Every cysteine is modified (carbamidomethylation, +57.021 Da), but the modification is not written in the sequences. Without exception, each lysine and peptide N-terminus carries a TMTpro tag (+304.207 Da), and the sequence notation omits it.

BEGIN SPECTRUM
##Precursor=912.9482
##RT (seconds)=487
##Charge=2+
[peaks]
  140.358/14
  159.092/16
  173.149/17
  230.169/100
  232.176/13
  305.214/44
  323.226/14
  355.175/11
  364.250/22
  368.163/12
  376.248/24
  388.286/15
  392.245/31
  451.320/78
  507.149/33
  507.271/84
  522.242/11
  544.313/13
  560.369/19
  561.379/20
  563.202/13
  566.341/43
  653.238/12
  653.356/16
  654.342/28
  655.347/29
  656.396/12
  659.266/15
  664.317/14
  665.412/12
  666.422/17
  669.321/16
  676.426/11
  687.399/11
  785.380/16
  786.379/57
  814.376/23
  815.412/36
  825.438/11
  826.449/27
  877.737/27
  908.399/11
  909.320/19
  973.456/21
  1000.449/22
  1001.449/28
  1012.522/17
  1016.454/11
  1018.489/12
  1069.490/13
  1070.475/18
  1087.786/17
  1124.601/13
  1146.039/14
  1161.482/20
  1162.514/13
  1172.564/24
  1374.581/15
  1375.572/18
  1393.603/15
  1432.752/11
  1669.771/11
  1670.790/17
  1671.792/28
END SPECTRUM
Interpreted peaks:
- 451.320: y1
- 566.341: y2
- 665.412: y3
- 825.438: y4
- 392.245: b1
- 507.271: b2
- 654.342: b3
- 814.376: b4
- 1000.449: b5
- 1374.581: b8
- 364.250: a1
- 786.379: a4
- 507.149: internal CWC
- 159.092: imm(W)
- 305.214: cleaved tag
- 1375.572: b8 13C
Proposed peptide: SDFCWCVDK
Confidence: 99%
Formula: C68[13C]14H123N15[15N]4O23S2 | Monoisotopic mass: 1823.8832 Da | Precursor mass error: -0.7 ppm | Bond coverage: 8 of 8 | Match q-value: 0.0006 | Source protein: Nidogen-2 (NID2, Q14112) | Protein positions: 1058-1066 | Organism: Homo sapiens

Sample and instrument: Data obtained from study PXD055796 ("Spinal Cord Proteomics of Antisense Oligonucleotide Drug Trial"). Sample from Homo sapiens. Sample conditions: run type: fraction series; material: spinal cord tissue; extract: high-pH reversed-phase peptide fraction; fraction: 87. Digestion: trypsin. The instrument was Orbitrap Astral, and the fragmentation method was HCD.